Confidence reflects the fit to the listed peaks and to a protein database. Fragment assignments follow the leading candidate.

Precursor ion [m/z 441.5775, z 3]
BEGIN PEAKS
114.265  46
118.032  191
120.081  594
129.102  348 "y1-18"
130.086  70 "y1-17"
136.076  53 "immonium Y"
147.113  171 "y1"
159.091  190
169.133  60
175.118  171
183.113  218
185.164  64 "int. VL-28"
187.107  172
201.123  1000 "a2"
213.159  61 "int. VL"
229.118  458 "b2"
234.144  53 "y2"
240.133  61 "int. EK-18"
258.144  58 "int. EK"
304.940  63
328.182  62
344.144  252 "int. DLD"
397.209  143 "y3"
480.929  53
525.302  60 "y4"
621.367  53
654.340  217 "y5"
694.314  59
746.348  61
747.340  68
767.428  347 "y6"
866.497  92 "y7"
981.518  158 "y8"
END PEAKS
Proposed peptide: LDLDVLEKYSK (99%)
Modifications: none
Molecular formula: C60H99N13O20
Precursor error: -1.7 ppm
Share of listed intensity explained: 64%
Bond coverage: 9 of 10
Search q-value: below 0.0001
Measured neutral mass: 1321.711 Da

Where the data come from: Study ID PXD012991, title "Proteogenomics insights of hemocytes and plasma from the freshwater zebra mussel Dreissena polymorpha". Sample origin: Dreissena polymorpha. Protease for the digest: trypsin. Recorded on Q Exactive.